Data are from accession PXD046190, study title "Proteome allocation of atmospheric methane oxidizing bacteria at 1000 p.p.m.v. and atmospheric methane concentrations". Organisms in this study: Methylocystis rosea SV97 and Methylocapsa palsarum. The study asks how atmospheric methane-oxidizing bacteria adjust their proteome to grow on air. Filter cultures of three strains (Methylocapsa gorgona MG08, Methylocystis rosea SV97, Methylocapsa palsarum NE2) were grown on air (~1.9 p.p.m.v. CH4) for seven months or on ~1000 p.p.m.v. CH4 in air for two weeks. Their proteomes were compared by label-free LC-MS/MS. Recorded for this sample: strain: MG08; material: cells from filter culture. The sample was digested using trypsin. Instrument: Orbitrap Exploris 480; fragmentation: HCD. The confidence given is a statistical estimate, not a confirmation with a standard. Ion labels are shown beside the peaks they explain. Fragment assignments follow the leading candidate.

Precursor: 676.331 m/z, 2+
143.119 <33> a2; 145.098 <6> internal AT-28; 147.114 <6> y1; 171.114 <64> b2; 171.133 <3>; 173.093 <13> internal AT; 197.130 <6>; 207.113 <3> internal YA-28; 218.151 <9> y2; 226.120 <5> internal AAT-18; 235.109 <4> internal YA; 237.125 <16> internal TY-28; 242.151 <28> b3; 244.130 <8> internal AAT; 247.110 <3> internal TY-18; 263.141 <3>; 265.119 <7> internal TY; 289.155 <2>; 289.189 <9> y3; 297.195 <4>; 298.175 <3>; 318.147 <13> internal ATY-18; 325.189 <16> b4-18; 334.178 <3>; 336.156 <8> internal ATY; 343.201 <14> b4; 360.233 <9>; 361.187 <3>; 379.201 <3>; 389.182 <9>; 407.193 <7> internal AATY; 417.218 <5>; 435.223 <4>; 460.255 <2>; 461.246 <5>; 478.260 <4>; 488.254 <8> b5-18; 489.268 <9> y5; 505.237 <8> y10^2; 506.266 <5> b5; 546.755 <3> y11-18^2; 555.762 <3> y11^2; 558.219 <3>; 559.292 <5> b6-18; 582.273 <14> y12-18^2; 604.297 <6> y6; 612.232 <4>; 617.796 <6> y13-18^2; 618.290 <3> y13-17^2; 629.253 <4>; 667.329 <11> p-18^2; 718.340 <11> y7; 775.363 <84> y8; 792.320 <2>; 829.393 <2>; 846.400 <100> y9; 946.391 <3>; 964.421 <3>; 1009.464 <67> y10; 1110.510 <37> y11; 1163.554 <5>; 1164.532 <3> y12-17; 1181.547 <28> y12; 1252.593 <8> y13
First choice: VAATYAGNDEAAAK
Assignment confidence: secure, 99%
Mods: none
Elemental formula: C57H90N16O22
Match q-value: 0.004
Protein: Acetoacetyl-CoA reductase (SAMN05444581_106127, A0A1I3YRL8)
Location: 29-42
Cleavage: one end was not made by the enzyme
Order not fixed by the main ion series: E10-A11